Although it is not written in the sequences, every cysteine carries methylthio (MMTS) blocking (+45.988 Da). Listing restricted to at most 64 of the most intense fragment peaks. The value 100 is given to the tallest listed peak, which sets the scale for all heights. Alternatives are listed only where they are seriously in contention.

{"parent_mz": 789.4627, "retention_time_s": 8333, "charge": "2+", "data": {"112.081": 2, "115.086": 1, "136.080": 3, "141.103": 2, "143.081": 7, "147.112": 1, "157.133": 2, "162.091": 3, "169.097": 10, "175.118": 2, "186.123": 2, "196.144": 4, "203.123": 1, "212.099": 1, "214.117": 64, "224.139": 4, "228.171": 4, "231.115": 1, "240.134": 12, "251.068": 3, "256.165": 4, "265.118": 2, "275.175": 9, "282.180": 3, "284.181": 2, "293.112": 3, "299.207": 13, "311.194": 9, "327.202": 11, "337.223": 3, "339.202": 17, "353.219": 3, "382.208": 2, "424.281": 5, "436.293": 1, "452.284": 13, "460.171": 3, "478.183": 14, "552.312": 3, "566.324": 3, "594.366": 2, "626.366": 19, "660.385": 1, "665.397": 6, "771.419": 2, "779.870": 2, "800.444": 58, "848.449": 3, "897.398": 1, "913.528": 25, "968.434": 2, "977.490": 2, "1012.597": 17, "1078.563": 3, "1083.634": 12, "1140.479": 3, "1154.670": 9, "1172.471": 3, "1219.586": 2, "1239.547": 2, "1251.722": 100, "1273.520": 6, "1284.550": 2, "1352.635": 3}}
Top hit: AAALPAAVLPLGNMIR
Est. probability: 99%
Modifications: none
Precursor error: -0.9 ppm
Bond coverage: 9 of 15
From protein: Venom allergen/ancylostoma secreted protein-like 1 isoform 3 (G4XWW5)
Residues: 150-165
Protein's organism: Heligmosomoides polygyrus
Observed mass: 1576.911 Da
Specificity: one end was not made by the enzyme
Order not fixed by the main ion series: P10-I15
Peak annotations:
mz,ion
115.086,a2
141.103,PA-CO internal
143.081,b2
169.097,PA internal
175.118,y1
186.123,a3
214.117,b3
240.134,PAA internal
256.165,AAL internal
282.180,ALP internal
299.207,a4
327.202,b4
339.202,PAAV internal
353.219,AALP internal
382.208,PLGN internal
452.284,PAAVL internal
566.324,b7
626.366,y12 2+
665.397,b8
800.444,y7
913.528,y8
1012.597,y9
1083.634,y10
1154.670,y11
1251.722,y12

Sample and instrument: The sample originates from Heligmosomoides polygyrus bakeri. Cleavage enzyme: trypsin. Instrument of acquisition: LTQ Orbitrap Elite.